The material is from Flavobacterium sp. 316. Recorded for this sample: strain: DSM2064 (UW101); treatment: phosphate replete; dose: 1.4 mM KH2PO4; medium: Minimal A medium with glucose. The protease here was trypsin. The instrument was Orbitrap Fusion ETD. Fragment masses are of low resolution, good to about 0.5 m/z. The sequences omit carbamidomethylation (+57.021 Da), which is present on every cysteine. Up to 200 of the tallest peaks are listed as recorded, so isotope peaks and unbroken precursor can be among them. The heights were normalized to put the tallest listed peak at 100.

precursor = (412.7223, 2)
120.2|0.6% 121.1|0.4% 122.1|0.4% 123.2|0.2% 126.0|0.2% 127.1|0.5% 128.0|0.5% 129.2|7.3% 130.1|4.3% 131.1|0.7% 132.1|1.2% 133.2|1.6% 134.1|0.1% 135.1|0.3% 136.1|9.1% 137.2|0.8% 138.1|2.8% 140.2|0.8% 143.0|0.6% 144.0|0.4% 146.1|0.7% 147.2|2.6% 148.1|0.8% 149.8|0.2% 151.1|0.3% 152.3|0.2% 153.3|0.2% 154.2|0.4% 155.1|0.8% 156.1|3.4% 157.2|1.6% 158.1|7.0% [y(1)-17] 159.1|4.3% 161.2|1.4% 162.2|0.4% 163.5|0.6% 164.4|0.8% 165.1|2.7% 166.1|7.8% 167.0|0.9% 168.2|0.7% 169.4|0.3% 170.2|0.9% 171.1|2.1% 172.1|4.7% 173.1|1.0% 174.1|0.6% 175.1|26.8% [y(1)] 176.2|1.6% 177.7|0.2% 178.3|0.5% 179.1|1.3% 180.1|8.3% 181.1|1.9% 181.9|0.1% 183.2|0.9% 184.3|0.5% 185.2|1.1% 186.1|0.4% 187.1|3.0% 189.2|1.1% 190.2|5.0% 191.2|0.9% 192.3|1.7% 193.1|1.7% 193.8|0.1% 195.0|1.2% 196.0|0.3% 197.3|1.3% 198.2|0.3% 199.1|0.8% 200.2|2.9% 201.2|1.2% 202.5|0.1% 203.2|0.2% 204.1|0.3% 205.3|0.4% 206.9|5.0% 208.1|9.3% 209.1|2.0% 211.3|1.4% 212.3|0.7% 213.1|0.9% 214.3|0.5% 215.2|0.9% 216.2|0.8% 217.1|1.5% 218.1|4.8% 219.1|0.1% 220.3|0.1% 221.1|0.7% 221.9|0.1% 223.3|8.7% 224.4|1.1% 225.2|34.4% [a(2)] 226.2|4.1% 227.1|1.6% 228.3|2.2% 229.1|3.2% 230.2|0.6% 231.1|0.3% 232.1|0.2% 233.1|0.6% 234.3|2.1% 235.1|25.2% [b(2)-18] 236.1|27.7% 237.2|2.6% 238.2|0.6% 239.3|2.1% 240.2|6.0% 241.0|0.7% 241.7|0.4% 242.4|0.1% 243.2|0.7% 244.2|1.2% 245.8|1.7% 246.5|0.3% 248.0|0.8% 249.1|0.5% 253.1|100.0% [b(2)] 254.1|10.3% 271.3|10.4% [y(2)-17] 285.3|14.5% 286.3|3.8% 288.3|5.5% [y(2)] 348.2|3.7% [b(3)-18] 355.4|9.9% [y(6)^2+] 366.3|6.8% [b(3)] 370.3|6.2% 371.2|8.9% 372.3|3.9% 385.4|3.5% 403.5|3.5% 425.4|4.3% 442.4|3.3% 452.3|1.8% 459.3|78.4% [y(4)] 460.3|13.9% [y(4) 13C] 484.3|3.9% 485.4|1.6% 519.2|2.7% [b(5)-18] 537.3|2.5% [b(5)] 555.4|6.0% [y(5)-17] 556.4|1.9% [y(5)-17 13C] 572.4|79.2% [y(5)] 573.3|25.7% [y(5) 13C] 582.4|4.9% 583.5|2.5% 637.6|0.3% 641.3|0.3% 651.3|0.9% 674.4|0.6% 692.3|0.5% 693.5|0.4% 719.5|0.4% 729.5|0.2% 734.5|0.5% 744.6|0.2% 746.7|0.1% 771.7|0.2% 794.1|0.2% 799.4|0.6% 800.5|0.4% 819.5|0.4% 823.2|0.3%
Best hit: DHLGNIR - strong, 95%
Mods: none
Elemental formula: C34H57N13O11
Theoretical neutral mass: 823.4300 Da
Matched intensity: 60%
Backbone bonds with an ion: 5 of 6
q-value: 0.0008